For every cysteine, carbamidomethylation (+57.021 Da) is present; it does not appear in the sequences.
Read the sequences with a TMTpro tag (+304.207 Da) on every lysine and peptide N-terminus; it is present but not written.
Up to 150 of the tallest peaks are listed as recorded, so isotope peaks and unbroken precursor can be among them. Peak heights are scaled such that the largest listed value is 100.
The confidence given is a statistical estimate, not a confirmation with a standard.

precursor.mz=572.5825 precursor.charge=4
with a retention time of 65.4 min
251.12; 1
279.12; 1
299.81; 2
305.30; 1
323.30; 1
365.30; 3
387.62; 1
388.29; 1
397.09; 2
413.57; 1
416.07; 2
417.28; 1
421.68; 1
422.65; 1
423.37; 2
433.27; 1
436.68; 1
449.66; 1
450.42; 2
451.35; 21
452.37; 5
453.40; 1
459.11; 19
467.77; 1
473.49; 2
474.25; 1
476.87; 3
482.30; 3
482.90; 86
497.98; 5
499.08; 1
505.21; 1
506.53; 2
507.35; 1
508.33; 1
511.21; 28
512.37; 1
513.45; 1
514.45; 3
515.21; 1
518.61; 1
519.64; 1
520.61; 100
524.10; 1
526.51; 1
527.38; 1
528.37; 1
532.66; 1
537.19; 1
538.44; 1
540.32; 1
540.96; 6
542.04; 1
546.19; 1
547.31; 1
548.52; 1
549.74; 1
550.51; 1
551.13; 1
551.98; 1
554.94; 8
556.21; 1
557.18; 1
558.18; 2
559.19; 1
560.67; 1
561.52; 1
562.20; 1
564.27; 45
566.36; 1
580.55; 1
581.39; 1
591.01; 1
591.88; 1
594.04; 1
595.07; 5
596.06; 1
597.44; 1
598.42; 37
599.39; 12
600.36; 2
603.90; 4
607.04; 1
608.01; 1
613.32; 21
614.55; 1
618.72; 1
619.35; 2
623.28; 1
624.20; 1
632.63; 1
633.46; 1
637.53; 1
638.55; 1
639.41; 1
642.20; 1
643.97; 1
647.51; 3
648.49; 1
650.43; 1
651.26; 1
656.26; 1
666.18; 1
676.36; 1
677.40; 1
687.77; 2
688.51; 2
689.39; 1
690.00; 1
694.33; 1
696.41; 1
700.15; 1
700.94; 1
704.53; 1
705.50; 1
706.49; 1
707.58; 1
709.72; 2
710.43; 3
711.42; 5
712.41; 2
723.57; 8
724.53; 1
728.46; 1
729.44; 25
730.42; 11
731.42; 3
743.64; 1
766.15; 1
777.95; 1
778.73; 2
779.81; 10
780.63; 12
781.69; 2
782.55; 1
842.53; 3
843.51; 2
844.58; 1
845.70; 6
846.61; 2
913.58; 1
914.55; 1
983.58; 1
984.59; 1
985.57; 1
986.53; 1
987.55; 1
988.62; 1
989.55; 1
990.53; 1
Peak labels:
299.81,y2 2+
365.30,y3 2+
451.35,y1
452.37,y1 M+1
459.11,b7 3+
482.90,b8 3+
497.98,b3 2+
520.61,b9 3+
564.27,b10 3+
595.07,b5 2+
598.42,y2
599.39,y2 M+1
613.32,b11 3+ or y11-H2O 3+
647.51,y9 2+
711.42,y3-H2O
712.41,y3-H2O M+1
723.57,b8 2+
729.44,y3
730.42,y3 M+1
779.81,b9 2+
842.53,y4
843.51,y4 M+1
845.70,b10 2+
Ranked matches:
  QKEGHGEAIMFK, 0.99
Modified residues: only the fixed ones
Elemental formula: C84[13C]21H170N20[15N]6O27S
Error: +1.4 ppm
Intensity explained: 72%
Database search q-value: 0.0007
Taxon: Rattus norvegicus
Order taken from the database: Q1-E3, G4-H5, G6-E7

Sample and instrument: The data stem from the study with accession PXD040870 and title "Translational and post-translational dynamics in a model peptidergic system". Taxonomy: Rattus norvegicus. Proteome and phosphoproteome of rat supraoptic nucleus (neuronal cell bodies) and neurointermediate lobe (axonal terminals) were compared between control rats and rats water-deprived for 48 hours. Samples were TMTpro 16-plex labelled, pooled and fractionated by high pH reversed-phase chromatography before LC-MS/MS. Recorded for this sample: strain: Sprague Dawley; material: supraoptic nucleus (neuronal cell bodies); group: treatments mixed within TMT plex: control and 48 h water deprivation; fraction: 12. enzyme=trypsin. For these measurements the instrument was Orbitrap Fusion Lumos and fragmentation was done by CID. The fragment scans are low resolution (about ±0.5 m/z).